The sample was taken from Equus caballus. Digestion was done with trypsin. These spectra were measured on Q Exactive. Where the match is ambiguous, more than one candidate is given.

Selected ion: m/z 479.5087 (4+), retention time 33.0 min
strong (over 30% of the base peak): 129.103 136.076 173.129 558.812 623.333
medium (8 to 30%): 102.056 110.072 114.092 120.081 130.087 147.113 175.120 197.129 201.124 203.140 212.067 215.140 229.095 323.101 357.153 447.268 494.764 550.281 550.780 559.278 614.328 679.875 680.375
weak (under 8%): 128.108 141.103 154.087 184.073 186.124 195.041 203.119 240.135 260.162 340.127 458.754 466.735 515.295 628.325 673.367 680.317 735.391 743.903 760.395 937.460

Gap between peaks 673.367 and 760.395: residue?
Gap of 87.028 observed, consistent with residue mass 87.032 for serine (S).

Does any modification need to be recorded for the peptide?
No, none.

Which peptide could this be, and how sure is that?
1. SLNNQIESIRSPEGSRK (prob. 0.99)

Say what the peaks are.
173.129 [a(2)], 623.333 [y(11)++], 129.103 [y(1)-H2O], 558.812 [y(10)++], 147.113 [y(1)], 130.087 [y(1)-NH3], 201.124 [b(2)], 680.375 [y(12)++ 13C], 679.875 [y(12)++], 614.328 [y(11)-H2O++], 102.056 [imm. E], 229.095 [internal NN], 447.268 [y(4)], 357.153 [internal NNQ], 743.903 [y(13)++], 458.754 [y(8)++], 515.295 [y(9)++], 760.395 [y(7)], 673.367 [y(6)], 735.391 [y(13)-NH3++]

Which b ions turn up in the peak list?
b2.

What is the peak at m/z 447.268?
Peak at m/z 447.268, assigned y(4): the last 4 residues (GSRK), charge 1+.

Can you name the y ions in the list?
y1, y4, y6, y7, y8, y9, y10, y11, y12 and y13.

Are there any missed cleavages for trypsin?
missed=2; after R10 and R16.